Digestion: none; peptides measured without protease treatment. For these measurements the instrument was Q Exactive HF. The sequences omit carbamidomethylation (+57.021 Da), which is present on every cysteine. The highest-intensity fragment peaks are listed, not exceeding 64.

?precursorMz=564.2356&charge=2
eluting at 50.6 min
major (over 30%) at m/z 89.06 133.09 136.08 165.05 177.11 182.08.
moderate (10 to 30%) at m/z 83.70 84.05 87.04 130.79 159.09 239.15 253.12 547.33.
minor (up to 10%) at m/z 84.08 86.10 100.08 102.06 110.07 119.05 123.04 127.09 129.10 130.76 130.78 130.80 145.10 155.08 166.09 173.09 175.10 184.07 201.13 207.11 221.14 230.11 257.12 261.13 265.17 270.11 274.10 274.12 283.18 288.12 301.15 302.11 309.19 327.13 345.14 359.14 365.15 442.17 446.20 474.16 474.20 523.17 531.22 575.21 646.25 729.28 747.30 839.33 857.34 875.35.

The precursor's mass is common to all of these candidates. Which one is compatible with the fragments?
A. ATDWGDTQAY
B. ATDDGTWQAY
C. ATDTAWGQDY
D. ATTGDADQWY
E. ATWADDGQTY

Option A. b and y ions with a match: 9 for A, 6 for B, 3 for C, 2 for D and 2 for E.

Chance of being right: 99%
Fragment ions:
imm. Q-NH3: 84.05
imm. Y: 136.08
a2: 145.10
b2-H2O: 155.08
imm. W: 159.09
b2: 173.09
y1: 182.08
y2: 253.12
b3-H2O: 270.11
internal-GDT: 274.10
b3: 288.12
internal-TQA: 301.15
internal-DTQ-H2O: 327.13
internal-DTQ: 345.14
internal-DWG: 359.14
a4: 446.20
internal-DWGD: 474.16
b4: 474.20
b5: 531.22
b6: 646.25
b7-H2O: 729.28
b7: 747.30
b8-H2O: 857.34
b8: 875.35